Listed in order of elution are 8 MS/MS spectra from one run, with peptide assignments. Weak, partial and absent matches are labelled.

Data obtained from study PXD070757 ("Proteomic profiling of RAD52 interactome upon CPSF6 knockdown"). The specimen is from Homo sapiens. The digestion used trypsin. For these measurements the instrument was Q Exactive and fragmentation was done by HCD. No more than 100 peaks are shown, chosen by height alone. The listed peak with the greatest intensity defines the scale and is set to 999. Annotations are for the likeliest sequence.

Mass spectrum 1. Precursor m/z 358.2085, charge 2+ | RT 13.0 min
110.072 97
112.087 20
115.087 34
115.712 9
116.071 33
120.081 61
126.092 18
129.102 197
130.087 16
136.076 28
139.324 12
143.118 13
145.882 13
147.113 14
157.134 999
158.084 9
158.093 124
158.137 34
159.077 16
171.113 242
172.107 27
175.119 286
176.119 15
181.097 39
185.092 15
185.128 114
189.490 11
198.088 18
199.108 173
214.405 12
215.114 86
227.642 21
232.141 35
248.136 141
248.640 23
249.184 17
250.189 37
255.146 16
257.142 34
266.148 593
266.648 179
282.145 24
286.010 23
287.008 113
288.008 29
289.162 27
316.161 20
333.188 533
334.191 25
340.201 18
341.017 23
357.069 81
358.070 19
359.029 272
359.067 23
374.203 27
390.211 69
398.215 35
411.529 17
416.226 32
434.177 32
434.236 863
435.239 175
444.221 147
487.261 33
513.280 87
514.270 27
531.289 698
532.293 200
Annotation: 175.119 y1+ +R | 232.141 y2+ +G | 333.188 y3+ +T | 434.236 y4+ +T | 531.289 y5+ +P | 266.148 y5++ | 185.128 b2+ +AI | 158.093 y1-NH3+ | 215.114 y2-NH3+ | 316.161 y3-NH3+ | 416.226 y4-H2O+ | 513.280 y5-H2O+ | 257.142 y5-H2O++ | 157.134 a2+ | 159.077 internal TG | 171.113 internal PT-CO | 181.097 internal PT-H2O | 199.108 internal PT | 112.087 imm R-NH3 | 158.137 a2+ isotope | 266.648 y5++ isotope | 334.191 y3+ isotope | 435.239 y4+ isotope | 532.293 y5+ isotope
ID: AIPTTGR, probability 98%
Intensity explained: 74% | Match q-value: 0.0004

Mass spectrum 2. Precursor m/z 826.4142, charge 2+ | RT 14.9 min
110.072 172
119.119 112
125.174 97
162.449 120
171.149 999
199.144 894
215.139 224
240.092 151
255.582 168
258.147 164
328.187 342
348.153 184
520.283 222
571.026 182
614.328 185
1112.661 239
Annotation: 614.328 y6+ | 199.144 b2+ +VV | 328.187 b3+ +E | 171.149 a2+ | 110.072 imm H
ID: VVEIAAC(+57.02)HSAHTSAAK, probability 60%; else something unlisted, probability 40%

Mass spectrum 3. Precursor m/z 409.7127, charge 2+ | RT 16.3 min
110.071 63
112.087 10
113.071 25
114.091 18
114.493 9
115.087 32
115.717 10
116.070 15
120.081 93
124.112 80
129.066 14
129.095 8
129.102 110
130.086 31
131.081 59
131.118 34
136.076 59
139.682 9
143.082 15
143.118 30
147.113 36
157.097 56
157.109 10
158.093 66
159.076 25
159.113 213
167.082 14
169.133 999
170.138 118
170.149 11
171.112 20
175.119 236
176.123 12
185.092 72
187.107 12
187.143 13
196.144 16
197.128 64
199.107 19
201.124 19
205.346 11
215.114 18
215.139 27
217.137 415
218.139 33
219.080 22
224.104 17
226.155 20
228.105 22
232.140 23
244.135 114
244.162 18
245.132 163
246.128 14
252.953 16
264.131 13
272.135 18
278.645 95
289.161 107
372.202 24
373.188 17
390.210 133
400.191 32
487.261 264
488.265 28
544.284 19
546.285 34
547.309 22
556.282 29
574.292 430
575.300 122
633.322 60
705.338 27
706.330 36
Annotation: 175.119 y1+ +R | 232.140 y2+ +G | 289.161 y3+ +G | 390.210 y4+ +T | 487.261 y5+ +P | 244.135 y5++ | 574.292 y6+ +S | 705.338 y7+ +M | 245.132 b2+ +LM | 157.109 y1-H2O+ | 158.093 y1-NH3+ | 215.114 y2-NH3+ | 272.135 y3-NH3+ | 372.202 y4-H2O+ | 556.282 y6-H2O+ | 278.645 y6-H2O++ | 217.137 a2+ | 131.081 internal TG-CO | 157.097 internal SP-CO | 159.076 internal TG | 167.082 internal SP-H2O | 171.112 internal PT-CO | 185.092 internal SP | 199.107 internal PT | 219.080 internal MS | 112.087 imm R-NH3 | 176.123 y1+ isotope | 218.139 a2+ isotope | 488.265 y5+ isotope | 575.300 y6+ isotope
ID: LMSPTGGR, probability 99%
Intensity explained: 51% | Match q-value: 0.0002

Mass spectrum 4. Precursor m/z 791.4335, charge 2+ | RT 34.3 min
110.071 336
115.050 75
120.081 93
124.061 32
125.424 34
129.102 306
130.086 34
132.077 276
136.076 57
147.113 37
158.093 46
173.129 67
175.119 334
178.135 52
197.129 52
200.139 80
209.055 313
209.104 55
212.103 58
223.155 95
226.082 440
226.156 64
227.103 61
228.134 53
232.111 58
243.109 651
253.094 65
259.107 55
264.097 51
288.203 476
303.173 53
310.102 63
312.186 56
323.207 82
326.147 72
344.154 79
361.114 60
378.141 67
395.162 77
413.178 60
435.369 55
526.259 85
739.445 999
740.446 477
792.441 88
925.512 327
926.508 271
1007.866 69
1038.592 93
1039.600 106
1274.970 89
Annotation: 175.119 y1+ +R | 288.203 y2+ +I | 739.445 y6+ | 925.512 y8+ +GE | 1038.592 y9+ +L | 243.109 b2+ +NQ | 344.154 b3+ +T | 158.093 y1-NH3+ | 226.082 b2-NH3+ | 326.147 b3-H2O+ | 413.178 b4-H2O+ | 526.259 b5-H2O+ | 226.156 internal PK | 227.103 internal EP | 323.207 internal PPK | 740.446 y6+ isotope | 926.508 y8+ isotope | 1039.600 y9+ isotope
ID: NQTSLLGEPPKEIR, probability 99%
Intensity explained: 61% | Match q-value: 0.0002 | Protein match: Ribonucleoprotein PTB-binding 2 (RAVER2, Q9HCJ3) | Organism: Homo sapiens

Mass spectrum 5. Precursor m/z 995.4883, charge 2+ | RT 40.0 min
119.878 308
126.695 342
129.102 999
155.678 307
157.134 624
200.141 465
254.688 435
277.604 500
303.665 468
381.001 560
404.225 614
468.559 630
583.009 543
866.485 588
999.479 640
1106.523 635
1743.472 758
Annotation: 1106.523 y10+ | 200.141 b2+ +KA | 129.102 y1-H2O+
ID: KASIGYTYEDSTVAEVEK, probability 60%; else something unlisted, probability 40%

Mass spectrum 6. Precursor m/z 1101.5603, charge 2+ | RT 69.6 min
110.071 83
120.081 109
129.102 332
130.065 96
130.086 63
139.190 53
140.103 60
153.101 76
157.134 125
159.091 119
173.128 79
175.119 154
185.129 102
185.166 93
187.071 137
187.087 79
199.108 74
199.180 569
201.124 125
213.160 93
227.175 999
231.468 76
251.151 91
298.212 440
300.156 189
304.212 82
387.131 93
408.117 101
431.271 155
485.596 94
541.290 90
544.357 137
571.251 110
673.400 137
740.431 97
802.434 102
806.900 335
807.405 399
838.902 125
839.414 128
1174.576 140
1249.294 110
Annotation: 431.271 y3+ +RQK | 544.357 y4+ +I | 673.400 y5+ +E | 802.434 y6+ +E | 838.902 y13++ | 227.175 b2+ +LL | 298.212 b3+ +A | 129.102 y1-H2O+ | 130.086 y1-NH3+ | 806.900 y13-CH4SO++ | 199.180 a2+ | 157.134 internal LA-CO | 185.129 internal LA | 300.156 internal ALD | 807.405 y13-CH4SO++ isotope
ID: LLALDPMM(+15.99)EQEIEEIRQK, probability 50%; else LLALDPM(+15.99)MEQEIEEIRQK, probability 40%
Protein match: Serine/threonine-protein kinase 4 (STK4, Q13043) | Organism: Homo sapiens

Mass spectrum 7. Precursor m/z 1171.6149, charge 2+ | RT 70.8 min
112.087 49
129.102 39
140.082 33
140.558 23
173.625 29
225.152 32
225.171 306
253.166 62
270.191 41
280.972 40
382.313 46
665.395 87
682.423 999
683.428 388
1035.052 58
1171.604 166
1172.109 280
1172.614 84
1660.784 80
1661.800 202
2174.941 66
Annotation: 1660.784 y13+ | 270.191 b2+ +RL | 682.423 b6+ | 129.102 y1-H2O+ | 253.166 b2-NH3+ | 665.395 b6-NH3+ | 112.087 imm R-NH3 | 683.428 b6+ isotope
ID: RLLALDPMMEQEIEEIRQK, probability 60%; else something unlisted, probability 40%

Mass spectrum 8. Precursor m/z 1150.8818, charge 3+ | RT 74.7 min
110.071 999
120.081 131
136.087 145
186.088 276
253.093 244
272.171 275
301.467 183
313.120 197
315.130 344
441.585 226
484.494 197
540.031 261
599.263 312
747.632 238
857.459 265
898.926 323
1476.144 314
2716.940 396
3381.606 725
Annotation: 272.171 y2+ +PR | 857.459 y7+ | 186.088 b2+ +AN | 315.130 b3+ +E | 599.263 b5+ +FH | 253.093 internal HD | 110.071 imm H | 120.081 imm F
ID: ANEFHDVNC(+57.02)EVVAVSVDSHFSHLAWINTPR, probability 60%; else something unlisted, probability 40%